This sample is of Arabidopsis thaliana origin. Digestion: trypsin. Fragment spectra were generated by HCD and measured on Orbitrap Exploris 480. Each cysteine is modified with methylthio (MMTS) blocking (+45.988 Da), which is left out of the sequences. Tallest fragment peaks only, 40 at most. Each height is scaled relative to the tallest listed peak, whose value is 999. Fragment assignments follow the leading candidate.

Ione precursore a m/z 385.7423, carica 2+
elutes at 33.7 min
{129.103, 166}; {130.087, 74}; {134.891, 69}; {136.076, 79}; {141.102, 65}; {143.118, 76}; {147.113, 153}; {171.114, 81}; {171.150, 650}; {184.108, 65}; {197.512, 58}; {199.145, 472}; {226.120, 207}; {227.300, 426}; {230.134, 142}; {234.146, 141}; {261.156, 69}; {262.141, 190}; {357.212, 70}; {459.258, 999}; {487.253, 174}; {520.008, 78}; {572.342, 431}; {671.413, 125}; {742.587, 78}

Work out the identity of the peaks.
147.113 (y1); 234.146 (y2); 459.258 (y4); 230.134 (y4++); 572.342 (y5); 671.413 (y6); 199.145 (b2); 129.103 (y1-H2O); 130.087 (y1-NH3); 171.150 (a2); 226.120 (int(PQ))

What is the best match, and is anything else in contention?
  VVIPQSK (confidence 99%)

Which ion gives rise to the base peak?
m/z 459.258 is assigned as y4, that is, the last 4 residues (PQSK), charge 1+.

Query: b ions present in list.
b2.